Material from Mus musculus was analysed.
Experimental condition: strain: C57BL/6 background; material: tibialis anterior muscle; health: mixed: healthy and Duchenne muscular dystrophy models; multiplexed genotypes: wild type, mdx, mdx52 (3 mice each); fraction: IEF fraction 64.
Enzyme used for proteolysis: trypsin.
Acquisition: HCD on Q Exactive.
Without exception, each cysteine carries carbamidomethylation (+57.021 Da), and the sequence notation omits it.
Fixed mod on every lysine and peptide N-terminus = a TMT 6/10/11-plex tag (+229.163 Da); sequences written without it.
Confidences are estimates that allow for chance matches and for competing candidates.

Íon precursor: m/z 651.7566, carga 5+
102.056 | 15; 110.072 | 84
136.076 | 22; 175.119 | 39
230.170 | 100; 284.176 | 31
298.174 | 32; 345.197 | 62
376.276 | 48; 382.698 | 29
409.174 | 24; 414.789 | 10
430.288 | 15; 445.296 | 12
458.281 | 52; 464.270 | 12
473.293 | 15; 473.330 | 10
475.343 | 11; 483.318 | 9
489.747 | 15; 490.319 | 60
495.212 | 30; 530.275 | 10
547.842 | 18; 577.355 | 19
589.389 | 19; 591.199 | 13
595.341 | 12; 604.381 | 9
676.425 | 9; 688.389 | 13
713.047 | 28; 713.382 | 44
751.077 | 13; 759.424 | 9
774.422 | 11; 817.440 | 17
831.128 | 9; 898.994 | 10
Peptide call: KIQHELEEAEERADIAESQ(+0.98)VNK, probability 0.25; else KIQHELEEAEERADIAESQVNK via the M+1 peak, probability 0.10
Observed mass: 3253.747 Da
Peaks accounted for for the first candidate: y1 at 376.276, y2 at 490.319, y3 at 589.389, b3 2+ at 414.789, b4 2+ at 483.318, b5 2+ at 547.842, b6 2+ at 604.381, b14 3+ at 713.047, b16 3+ at 774.422, b17 3+ at 817.440, y2-NH3 at 473.293, immonium E at 102.056, immonium H at 110.072, intact tag at 230.170, b14 3+ iso1 at 713.382